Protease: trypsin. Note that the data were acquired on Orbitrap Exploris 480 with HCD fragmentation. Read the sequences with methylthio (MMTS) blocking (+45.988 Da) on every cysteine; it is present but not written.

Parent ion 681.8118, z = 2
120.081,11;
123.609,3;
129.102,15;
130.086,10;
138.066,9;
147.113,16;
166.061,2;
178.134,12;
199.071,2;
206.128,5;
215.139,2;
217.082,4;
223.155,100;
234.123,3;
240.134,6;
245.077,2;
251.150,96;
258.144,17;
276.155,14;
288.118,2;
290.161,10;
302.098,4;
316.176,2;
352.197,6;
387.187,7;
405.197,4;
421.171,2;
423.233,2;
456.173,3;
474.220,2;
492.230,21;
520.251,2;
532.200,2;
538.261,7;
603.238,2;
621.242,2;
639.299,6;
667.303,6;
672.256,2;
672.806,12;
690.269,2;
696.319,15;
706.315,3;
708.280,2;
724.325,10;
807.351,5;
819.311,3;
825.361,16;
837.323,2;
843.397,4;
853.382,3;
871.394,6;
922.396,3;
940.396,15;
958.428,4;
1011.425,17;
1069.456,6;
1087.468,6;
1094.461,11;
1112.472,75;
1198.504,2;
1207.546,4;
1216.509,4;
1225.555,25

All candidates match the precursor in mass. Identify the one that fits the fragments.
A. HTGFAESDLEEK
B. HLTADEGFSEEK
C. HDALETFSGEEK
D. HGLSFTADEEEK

Candidate B. Count of matched b and y ions: 7 for A, 21 for B, 10 for C and 7 for D.

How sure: 0.99
Peak assignments: F immonium (120.081) | y1-H2O (129.102) | y1-NH3 (130.086) | y1 (147.113) | internal SE-H2O (199.071) | internal LT (215.139) | internal SE (217.082) | a2 (223.155) | internal DE (245.077) | b2 (251.150) | y2-H2O (258.144) | y2 (276.155) | internal TAD (288.118) | internal DEG (302.098) | b3 (352.197) | y3-H2O (387.187) | y3 (405.197) | internal EGFS (421.171) | b4 (423.233) | y4-H2O (474.220) | y4 (492.230) | b5-H2O (520.251) | b5 (538.261) | y5 (639.299) | b6 (667.303) | p-H2O^2 (672.806) | y6 (696.319) | b7-H2O (706.315) | b7 (724.325) | y7-H2O (807.351) | y7 (825.361) | a8 (843.397) | b8-H2O (853.382) | b8 (871.394) | y8 (940.396) | b9 (958.428) | y9 (1011.425) | b10-H2O (1069.456) | b10 (1087.468) | y10-H2O (1094.461) | y10 (1112.472) | b11-H2O (1198.504) | y11-H2O (1207.546) | b11 (1216.509) | y11 (1225.555)